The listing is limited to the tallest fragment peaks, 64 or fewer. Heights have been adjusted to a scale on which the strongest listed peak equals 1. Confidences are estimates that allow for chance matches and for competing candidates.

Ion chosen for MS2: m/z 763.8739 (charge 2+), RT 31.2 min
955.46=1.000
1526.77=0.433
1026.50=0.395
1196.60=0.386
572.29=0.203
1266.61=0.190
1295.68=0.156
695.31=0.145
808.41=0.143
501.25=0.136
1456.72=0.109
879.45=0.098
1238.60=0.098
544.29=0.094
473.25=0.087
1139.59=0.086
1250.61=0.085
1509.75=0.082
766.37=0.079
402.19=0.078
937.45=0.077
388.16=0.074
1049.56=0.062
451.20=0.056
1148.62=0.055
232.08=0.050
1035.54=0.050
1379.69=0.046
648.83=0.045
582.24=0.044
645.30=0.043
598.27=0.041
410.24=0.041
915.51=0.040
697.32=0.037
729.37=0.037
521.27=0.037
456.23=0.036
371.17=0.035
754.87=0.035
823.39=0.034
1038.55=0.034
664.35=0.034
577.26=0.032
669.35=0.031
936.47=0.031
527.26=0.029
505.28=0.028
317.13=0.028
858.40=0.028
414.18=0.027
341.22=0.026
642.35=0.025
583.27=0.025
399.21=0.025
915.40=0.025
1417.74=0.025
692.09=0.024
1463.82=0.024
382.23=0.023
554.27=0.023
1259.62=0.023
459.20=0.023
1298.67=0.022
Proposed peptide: AC(cam)VGLAPESHMLLE - almost certain
PTMs: carbamidomethylation on C2
Chemical formula: C65H107N17O21S2
Monoisotopic mass: 1525.7269 Da
Precursor mass error: +4.2 ppm
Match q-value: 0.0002
Specificity: one end was not made by the enzyme
Peak identities: 729.37 y6+, 858.40 y7+, 955.46 y8+, 1026.50 y9+, 1139.59 y10+, 1196.60 y11+, 1295.68 y12+, 388.16 b4+, 501.25 b5+, 572.29 b6+, 669.35 b7+, 577.26 b11++, 1266.61 b12+, 1379.69 b13+, 937.45 y8-H2O+, 554.27 b6-H2O+, 544.29 a6+, 754.87 prec-H2O++, 451.20 int. PESH, 582.24 int. PESHM

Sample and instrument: Sample species: Phytophthora nicotianae. Peptides were generated by digestion with trypsin. The data come from timsTOF Pro.